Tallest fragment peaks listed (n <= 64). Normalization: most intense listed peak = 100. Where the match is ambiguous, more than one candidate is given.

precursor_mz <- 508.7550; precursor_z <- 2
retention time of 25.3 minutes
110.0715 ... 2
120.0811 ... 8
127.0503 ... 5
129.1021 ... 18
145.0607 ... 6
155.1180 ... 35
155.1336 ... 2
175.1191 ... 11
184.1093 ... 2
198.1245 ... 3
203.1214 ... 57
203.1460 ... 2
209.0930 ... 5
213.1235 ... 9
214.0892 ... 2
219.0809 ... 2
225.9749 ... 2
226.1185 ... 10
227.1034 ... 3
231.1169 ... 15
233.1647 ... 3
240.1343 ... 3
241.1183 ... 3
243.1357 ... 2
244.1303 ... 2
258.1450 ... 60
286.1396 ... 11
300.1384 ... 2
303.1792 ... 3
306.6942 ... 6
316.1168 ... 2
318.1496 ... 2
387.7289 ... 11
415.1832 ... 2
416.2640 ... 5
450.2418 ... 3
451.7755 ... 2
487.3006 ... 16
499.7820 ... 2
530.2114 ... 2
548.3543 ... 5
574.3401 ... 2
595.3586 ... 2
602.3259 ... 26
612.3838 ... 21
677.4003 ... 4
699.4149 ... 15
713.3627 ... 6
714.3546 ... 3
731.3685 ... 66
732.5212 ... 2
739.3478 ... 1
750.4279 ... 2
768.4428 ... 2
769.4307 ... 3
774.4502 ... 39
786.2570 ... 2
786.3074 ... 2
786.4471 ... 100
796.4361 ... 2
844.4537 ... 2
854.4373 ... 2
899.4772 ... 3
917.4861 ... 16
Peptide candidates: {"[+57.0215]-DLEDALQR": 0.75, "D[+57.0215]LEDALQR": 0.10}
Neutral mass: 1015.495 Da
Marked peaks for the first candidate:
110.0715 ... 2 ?
120.0811 ... 8 ?
127.0503 ... 5 ?
129.1021 ... 18 ?
145.0607 ... 6 a1
155.1180 ... 35 ?
155.1336 ... 2 ?
175.1191 ... 11 y1
184.1093 ... 2 ?
198.1245 ... 3 ?
203.1214 ... 57 ?
203.1460 ... 2 ?
209.0930 ... 5 ?
213.1235 ... 9 ?
214.0892 ... 2 ?
219.0809 ... 2 ?
225.9749 ... 2 ?
226.1185 ... 10 ?
227.1034 ... 3 ?
231.1169 ... 15 ?
233.1647 ... 3 ?
240.1343 ... 3 ?
241.1183 ... 3 ?
243.1357 ... 2 ?
244.1303 ... 2 ?
258.1450 ... 60 a2
286.1396 ... 11 b2
300.1384 ... 2 ?
303.1792 ... 3 y2
306.6942 ... 6 ?
316.1168 ... 2 EDA internal
318.1496 ... 2 ?
387.7289 ... 11 ?
415.1832 ... 2 b3
416.2640 ... 5 y3
450.2418 ... 3 ?
451.7755 ... 2 ?
487.3006 ... 16 y4
499.7820 ... 2 ?
530.2114 ... 2 b4
548.3543 ... 5 ?
574.3401 ... 2 ?
595.3586 ... 2 ?
602.3259 ... 26 y5
612.3838 ... 21 ?
677.4003 ... 4 ?
699.4149 ... 15 ?
713.3627 ... 6 y6-H2O
714.3546 ... 3 ?
731.3685 ... 66 y6
732.5212 ... 2 ?
739.3478 ... 1 ?
750.4279 ... 2 ?
768.4428 ... 2 ?
769.4307 ... 3 ?
774.4502 ... 39 ?
786.2570 ... 2 ?
786.3074 ... 2 ?
786.4471 ... 100 ?
796.4361 ... 2 ?
844.4537 ... 2 y7
854.4373 ... 2 ?
899.4772 ... 3 ?
917.4861 ... 16 ?

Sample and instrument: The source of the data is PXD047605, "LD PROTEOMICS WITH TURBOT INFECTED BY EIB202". Species sampled: Scophthalmus maximus. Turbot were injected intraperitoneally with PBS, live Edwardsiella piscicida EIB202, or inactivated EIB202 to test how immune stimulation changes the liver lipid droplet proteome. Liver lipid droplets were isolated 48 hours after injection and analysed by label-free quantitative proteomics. The digesting enzyme was trypsin. Precursors were fragmented using HCD; instrument: Q Exactive HF.